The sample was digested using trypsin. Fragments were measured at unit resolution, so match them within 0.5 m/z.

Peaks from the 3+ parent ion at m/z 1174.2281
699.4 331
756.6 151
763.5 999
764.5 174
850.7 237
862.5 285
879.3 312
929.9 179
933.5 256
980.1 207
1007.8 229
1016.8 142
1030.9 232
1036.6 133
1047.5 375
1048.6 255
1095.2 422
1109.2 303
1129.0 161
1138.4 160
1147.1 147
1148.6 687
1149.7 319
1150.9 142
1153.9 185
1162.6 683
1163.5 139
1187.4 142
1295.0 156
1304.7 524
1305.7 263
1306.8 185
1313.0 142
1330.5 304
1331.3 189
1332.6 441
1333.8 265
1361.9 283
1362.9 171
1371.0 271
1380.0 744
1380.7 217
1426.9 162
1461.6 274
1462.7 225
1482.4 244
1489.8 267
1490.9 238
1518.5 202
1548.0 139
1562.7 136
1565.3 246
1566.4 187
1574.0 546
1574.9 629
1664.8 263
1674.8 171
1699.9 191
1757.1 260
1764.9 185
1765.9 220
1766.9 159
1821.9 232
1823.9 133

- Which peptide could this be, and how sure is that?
  TAGHPEYGYADGIETTTGPLGQGVTNAVGM[Oxidation]AIAER, probability 99%

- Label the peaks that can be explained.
  763.5 y7, 764.5 y7 iso1, 850.7 y17++, 862.5 y8, 879.3 y18++, 929.9 y19++, 933.5 y9, 980.1 y20++, 1007.8 b20-H2O++, 1016.8 b20++, 1030.9 y21++, 1047.5 b10 or y10, 1095.2 y22++, 1109.2 b22++, 1148.6 y11, 1149.7 y11 iso1, 1162.6 b11, 1163.5 b11 iso1, 1187.4 b24++, 1304.7 y13, 1305.7 y13 iso1, 1330.5 b27++, 1332.6 b13, 1333.8 b13 iso1, 1371.0 b28-H2O++, 1380.0 b28++, 1461.6 b14, 1462.7 b14 iso1, 1489.8 y15, 1490.9 y15 iso1, 1562.7 b15, 1574.0 b32++, 1664.8 b34-H2O++, 1674.8 y33++, 1699.9 y17, 1757.1 y18, 1764.9 b17, 1765.9 b17 iso1, 1821.9 b18

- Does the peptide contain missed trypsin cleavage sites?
  None present.